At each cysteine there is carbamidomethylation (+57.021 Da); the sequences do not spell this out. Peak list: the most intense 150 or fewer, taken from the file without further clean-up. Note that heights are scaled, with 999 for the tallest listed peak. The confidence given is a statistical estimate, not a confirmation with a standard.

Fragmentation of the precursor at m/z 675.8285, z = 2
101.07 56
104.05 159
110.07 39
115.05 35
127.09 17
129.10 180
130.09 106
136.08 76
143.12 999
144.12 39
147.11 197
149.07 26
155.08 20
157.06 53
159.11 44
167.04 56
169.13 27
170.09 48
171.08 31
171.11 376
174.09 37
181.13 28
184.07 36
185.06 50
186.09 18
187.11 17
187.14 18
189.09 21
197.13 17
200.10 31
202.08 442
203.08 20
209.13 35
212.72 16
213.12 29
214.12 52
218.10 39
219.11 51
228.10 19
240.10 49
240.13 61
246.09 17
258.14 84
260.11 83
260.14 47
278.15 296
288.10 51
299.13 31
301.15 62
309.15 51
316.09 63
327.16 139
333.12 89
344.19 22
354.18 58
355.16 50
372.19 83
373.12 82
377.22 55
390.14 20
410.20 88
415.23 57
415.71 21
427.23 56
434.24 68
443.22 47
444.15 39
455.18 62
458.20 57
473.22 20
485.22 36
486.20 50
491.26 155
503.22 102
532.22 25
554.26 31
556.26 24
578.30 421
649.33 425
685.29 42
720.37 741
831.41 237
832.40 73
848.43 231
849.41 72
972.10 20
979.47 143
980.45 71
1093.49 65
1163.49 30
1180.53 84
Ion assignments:
imm. Q	101.07
imm. M	104.05
int(GG)	115.05
y1-H2O	129.10
y1-NH3	130.09
a2	143.12
a2 13C	144.12
y1	147.11
b2	171.11
int(SN-CO)	174.09
int(SN-H2O)	184.07
int(QA)	200.10
int(SN)	202.08
int(SN) 13C	203.08
int(GGV)	214.12
int(NM-CO)	218.10
b3-H2O	240.13
int(NM)	246.09
b3	258.14
int(MQ)	260.11
y2-H2O	260.14
y2	278.15
int(SGGV)	301.15
int(SNM)	333.12
a4	344.19
b4-H2O	354.18
b4-NH3	355.16
b4	372.19
y3	377.22
y9-H2O^2+	415.71
y4	434.24
b5-H2O	485.22
b5-NH3	486.20
y5	491.26
b5	503.22
y6	578.30
y7	649.33
b7-NH3	685.29
y8	720.37
y9-NH3	831.41
y9	848.43
y10	979.47
y12	1180.53
Sequences that fit: {"GISNMQAASGGVMK": 0.99}
Mods: none
Molecular formula: C54H95N17O19S2
Precursor mass error: -0.5 ppm
Explained intensity: 76%
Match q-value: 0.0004
Observed mass: 1349.642 Da
Residues whose order the peaks leave open: G1-I2

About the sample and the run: The digest was prepared with trypsin. Which instrument? Q Exactive. Multiply charged fragments may be listed at their singly charged m/z, since the data were charge-deconvoluted.